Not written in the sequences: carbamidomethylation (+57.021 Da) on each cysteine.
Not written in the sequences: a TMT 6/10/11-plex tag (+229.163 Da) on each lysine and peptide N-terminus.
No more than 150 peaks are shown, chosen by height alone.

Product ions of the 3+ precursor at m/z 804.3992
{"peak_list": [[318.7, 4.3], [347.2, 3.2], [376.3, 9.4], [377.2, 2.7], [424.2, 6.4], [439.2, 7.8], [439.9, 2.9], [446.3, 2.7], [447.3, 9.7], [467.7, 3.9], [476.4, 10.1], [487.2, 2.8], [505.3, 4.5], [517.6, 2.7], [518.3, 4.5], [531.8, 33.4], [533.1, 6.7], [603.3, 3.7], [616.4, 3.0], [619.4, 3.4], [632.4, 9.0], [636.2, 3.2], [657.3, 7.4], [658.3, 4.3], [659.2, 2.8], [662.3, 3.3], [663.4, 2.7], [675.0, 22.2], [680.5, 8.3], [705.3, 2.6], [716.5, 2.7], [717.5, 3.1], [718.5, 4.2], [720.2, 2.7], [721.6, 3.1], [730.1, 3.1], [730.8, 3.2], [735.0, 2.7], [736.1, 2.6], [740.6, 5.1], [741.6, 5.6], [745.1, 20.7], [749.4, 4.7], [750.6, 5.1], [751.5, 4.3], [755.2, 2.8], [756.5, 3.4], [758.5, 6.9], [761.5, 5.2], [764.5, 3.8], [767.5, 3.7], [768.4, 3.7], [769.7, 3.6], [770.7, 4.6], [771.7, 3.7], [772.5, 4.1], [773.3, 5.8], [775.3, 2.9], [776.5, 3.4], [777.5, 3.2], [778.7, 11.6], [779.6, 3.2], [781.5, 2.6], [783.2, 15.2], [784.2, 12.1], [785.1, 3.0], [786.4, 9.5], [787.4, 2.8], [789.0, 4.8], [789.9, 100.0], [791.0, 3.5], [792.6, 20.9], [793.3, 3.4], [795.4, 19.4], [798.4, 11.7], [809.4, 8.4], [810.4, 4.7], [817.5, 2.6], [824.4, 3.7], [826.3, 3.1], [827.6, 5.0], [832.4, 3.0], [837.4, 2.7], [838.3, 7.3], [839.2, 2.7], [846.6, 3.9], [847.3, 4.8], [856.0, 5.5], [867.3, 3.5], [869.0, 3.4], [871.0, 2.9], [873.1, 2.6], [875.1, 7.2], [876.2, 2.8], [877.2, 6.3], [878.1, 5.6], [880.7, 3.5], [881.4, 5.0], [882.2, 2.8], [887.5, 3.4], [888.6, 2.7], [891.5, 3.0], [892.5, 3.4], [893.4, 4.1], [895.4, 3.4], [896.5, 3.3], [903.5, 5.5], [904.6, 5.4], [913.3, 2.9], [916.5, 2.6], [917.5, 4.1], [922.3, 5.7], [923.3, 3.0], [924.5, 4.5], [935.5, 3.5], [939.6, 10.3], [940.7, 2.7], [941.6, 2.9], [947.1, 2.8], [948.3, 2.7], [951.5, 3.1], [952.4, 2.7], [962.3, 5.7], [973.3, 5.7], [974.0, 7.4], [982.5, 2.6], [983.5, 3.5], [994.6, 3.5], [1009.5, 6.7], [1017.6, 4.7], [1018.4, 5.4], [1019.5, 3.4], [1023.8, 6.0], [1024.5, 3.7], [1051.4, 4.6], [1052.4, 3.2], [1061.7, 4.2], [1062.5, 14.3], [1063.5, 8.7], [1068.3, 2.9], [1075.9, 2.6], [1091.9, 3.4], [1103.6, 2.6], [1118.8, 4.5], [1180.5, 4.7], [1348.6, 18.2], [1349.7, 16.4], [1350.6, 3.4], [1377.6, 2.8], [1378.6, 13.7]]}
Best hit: GHPDLQGQPAEEIFESVGDR at M+1
Assignment confidence: very likely
Mods: only the fixed ones; Bond coverage: 11 of 19; From protein: Protein ERGIC-53 (LMAN1, P49257); Protein positions: 310-329; Protein's organism: Homo sapiens
Annotated peaks:
y3 347.2
y4 446.3
y6 662.3
y7 809.4
y8 922.3
y9 1051.4
y10 1180.5
y12 1348.6
y12^2+ 675.0
b2 424.2
b5 749.4
b8^2+ 531.8
b11^2+ 680.5
b12^2+ 745.1
b15^2+ 939.6
b13-H2O^2+ 792.6
b8 or y19^2+ 1062.5
parent-H2O^3+ 798.4
y7 isotope 810.4
y8 isotope 923.3
y9 isotope 1052.4
y12 isotope 1349.7

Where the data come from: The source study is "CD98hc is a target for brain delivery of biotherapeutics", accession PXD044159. The sample material stems from Homo sapiens. enzyme=trypsin. Fragmentation: CID; instrument: Orbitrap Fusion. MS2 resolution: low (0.5 m/z tolerance).